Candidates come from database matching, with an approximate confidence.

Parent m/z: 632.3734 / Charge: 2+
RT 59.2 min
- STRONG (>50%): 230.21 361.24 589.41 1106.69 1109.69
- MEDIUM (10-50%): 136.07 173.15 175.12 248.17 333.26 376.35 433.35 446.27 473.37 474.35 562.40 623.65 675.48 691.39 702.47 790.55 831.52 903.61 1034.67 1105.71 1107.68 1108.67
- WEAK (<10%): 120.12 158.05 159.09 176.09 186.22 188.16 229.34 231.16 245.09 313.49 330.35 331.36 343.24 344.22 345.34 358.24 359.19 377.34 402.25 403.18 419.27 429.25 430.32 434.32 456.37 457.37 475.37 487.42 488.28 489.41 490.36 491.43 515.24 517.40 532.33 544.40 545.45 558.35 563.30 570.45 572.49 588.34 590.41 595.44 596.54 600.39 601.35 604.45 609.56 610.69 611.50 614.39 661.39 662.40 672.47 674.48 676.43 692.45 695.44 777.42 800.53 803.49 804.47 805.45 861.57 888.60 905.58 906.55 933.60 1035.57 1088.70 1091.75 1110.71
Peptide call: (tmt)-MIDIEGK(tmt)
Certainty: secure, 99%
Modified residues: a TMT 6/10/11-plex tag on the N-terminus and a TMT 6/10/11-plex tag on K7; Matched intensity: 38%; Bonds covered: 6 of 6; Protein: Gem-associated protein 5 (GEMIN5, Q8TEQ6); Species: Homo sapiens; Residues whose order the peaks leave open: none
Peak identities: 333.26 a1, 361.24 b1, 376.35 y1, 377.34 y1 iso1, 433.35 y2, 434.32 y2 iso1, 446.27 a2, 456.37 b2-H2O, 457.37 b2-NH3, 474.35 b2, 475.37 b2 iso1, 544.40 y3-H2O, 545.45 y3-NH3, 562.40 y3, 563.30 y3 iso1, 589.41 b3, 590.41 b3 iso1, 623.65 parent-H2O 2+, 674.48 a4, 675.48 y4, 676.43 y4 iso1, 702.47 b4, 790.55 y5, 803.49 a5, 831.52 b5, 888.60 b6, 903.61 y6

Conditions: Sampled organism(s): Homo sapiens. Enzyme used for proteolysis: trypsin. These are HCD spectra acquired on Orbitrap Fusion. Fragment m/z values are accurate only to about 0.5.